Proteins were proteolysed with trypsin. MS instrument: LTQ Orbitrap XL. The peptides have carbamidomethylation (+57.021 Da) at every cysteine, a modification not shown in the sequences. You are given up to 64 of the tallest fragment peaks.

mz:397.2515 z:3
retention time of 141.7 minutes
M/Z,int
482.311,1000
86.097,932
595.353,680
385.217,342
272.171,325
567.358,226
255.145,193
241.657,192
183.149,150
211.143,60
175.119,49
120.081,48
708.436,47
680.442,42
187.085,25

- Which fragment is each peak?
  * 86.097 = imm(L/I)
* 175.119 = y1
* 183.149 = internal PL-CO
* 211.143 = internal PL
* 241.657 = y4++
* 255.145 = y2-NH3
* 272.171 = y2
* 385.217 = b3
* 482.311 = y4
* 567.358 = a5
* 595.353 = b5
* 680.442 = a6
* 708.436 = b6

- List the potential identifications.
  {"RLDPLLPIPR": "confident"}

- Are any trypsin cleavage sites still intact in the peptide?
  Yes, 1; the enzyme did not cut after R1.

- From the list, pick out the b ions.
  b3, b5 and b6.